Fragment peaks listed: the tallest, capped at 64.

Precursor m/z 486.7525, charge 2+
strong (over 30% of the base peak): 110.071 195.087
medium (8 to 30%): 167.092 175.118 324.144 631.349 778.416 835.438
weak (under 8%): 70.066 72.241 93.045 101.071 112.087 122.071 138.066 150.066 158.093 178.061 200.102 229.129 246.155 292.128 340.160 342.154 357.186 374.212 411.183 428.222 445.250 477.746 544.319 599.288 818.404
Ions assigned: y1 (175.118), y2 (246.155), y3 (374.212), y4 (445.250), y5 (544.319), y6 (631.349), y7 (778.416), y8 (835.438), b2 (195.087), b3 (342.154), b6 (599.288), y1-NH3 (158.093), y2-NH3 (229.129), y3-NH3 (357.186), y4-NH3 (428.222), y8-NH3 (818.404), b3-H2O (324.144), a2 (167.092), p-H2O(2+) (477.746), int AQ (200.102), int GFS (292.128), immonium Q (101.071), immonium H (110.071), immonium R-NH3 (112.087)
Interpretation: HGFSVAQAR
Estimated confidence: 99%
Modifications: none | Calculated monoisotopic mass: 971.4937 Da | Error: -3.4 ppm | Intensity explained: 94% | Cleavages seen: 8 of 8 | Protein: Putative octaheme cytochrome c (NITMOv2_1281, A0A0K2GA08) | Location: 216-224

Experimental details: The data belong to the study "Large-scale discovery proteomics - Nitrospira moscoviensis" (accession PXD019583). In terms of species, the sample is from Nitrospira moscoviensis. Experimental condition: run type: fraction series; strain: M-1; genome: NZ_CP011801.1; material: cells; medium: NOB mineral salts medium with nitrite; setting: membrane bioreactor, steady state; extract: soluble protein fraction, high pH reversed-phase fractionated; fraction: high pH fraction 3. Peptides were generated by digestion with trypsin. Recorded on Q Exactive.